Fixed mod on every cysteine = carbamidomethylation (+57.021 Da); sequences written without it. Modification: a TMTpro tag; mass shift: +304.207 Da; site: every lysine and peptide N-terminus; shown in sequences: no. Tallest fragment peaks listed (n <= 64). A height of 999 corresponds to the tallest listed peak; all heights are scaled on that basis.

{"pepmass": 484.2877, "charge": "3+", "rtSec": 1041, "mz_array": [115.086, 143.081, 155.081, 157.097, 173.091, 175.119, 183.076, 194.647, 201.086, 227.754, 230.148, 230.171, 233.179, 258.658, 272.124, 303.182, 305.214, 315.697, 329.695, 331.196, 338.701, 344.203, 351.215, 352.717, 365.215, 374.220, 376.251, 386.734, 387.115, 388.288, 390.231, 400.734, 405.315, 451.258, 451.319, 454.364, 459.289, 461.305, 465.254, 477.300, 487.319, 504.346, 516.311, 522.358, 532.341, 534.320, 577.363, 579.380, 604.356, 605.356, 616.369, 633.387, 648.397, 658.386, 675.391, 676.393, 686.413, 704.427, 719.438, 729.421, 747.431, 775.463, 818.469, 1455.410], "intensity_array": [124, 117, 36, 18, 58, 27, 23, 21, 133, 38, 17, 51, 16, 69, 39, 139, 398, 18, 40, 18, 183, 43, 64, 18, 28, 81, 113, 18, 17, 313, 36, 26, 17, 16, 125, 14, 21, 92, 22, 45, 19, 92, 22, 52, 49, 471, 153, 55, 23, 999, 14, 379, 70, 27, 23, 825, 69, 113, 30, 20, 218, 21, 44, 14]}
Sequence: ATGAAAAE[-18.0106]AK
Probability correct: 0.90
Modified residues: dehydration on E8 | Formula: C51[13C]14H109N13[15N]4O19 | Monoisotopic mass: 1449.8437 Da | Error: -1.7 ppm | Protein: ATP-binding cassette sub-family F member 1 (ABCF1, Q8NE71) | Organism: Homo sapiens | Measured neutral mass: 1449.841 Da | Stretches of unproven order: none
Labelled peaks: internal-AA-28 115.086, internal-AA 143.081, internal-AE[-18.0106]-28 155.081, internal-AE[-18.0106] 183.076, cleaved tag 305.214, y4-17(2+) 344.203, y4(2+) 352.717, b1 376.251, y1 451.319, b2-18 459.289, b2 477.300, y2-18 504.346, b3-18 516.311, y2 522.358, b3 534.320, a4 577.363, b4 605.356, y3 633.387, a5 648.397, b5-18 658.386, b5 676.393, y4-18 686.413, y4 704.427, a6 719.438, b6-18 729.421, b6 747.431, y5 775.463, b7 818.469

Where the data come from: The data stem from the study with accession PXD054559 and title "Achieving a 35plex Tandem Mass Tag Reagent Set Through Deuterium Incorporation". organism=Homo sapiens. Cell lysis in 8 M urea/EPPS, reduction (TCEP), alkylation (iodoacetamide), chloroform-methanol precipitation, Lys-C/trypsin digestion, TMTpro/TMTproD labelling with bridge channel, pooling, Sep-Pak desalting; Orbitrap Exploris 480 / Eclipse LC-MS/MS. The sample: material: cells. Protein digestion was performed with trypsin. Frag. method: HCD.